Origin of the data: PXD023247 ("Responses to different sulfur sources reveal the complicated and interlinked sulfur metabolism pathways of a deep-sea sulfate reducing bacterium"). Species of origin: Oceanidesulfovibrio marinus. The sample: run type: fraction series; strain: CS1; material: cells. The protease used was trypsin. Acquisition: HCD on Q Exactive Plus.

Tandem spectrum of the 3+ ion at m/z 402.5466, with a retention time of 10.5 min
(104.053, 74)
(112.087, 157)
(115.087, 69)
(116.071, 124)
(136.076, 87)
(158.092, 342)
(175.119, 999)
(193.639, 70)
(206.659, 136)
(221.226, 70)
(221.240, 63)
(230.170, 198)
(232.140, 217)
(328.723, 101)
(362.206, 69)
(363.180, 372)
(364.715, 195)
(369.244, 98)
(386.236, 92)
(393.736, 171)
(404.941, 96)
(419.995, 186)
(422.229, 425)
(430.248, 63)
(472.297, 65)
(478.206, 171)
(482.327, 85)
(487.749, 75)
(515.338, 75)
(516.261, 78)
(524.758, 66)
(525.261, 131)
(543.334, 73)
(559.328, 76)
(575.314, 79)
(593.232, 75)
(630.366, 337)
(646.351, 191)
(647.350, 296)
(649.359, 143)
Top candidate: (+229.16)-RINDDMGR
Match probability: 99%
Calculated monoisotopic mass: 1204.6185 Da | Backbone bonds with an ion: 6 of 7 | From protein: Nucleotide sugar dehydrogenase (DQK91_13895, A0A6P1ZHS2) | Position in protein: 293-300 | Organism: Oceanidesulfovibrio marinus | Measured neutral mass: 1204.618 Da | Order taken from the database: I2-N3
Annotation:
175.119 → y1
232.140 → y2
363.180 → y3
478.206 → y4
593.232 → y5
193.639 → b1 2+
364.715 → b4 2+
422.229 → b5 2+
487.749 → b6 2+
516.261 → b7 2+
158.092 → y1-NH3
482.327 → b2-NH3
104.053 → imm. M
112.087 → imm. R-NH3
230.170 → intact tag